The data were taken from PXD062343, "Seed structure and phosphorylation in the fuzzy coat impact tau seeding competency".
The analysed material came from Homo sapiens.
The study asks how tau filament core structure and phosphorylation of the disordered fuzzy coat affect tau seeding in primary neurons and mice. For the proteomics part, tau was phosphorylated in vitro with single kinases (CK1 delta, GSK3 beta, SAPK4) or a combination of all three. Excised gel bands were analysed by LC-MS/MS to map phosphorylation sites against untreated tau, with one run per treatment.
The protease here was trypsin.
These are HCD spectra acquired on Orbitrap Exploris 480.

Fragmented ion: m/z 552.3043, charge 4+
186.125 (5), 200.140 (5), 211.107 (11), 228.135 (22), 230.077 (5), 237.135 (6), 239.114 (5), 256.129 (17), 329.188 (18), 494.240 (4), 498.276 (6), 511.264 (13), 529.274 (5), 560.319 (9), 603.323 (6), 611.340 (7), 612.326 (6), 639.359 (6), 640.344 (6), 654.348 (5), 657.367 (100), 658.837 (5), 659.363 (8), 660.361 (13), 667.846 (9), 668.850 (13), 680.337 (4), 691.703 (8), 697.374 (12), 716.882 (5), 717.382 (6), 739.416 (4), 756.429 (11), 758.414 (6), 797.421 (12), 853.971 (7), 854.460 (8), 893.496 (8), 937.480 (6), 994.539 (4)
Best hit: VQSK[+57.0215]IGSLDNITHVPGGGNKK
Probability: 70%
Other candidates: none of these (confidence 30%)
Observed mass: 2205.188 Da
Peak identities:
657.367	y7
228.135	b2
329.188	y7(2+)
660.361	y19(3+)
511.264	internal PGGGNK
668.850	y13(2+)
797.421	y16(2+)
211.107	b2-NH3
756.429	y8
560.319	y6
893.496	y9
611.340	y12(2+)
853.971	y17(2+)
640.344	y7-NH3
717.382	b13-NH3(2+)
237.135	internal HV
200.140	a2
230.077	internal DN
239.114	internal TH
716.882	b13-H2O(2+)
994.539	y10
739.416	b7-H2O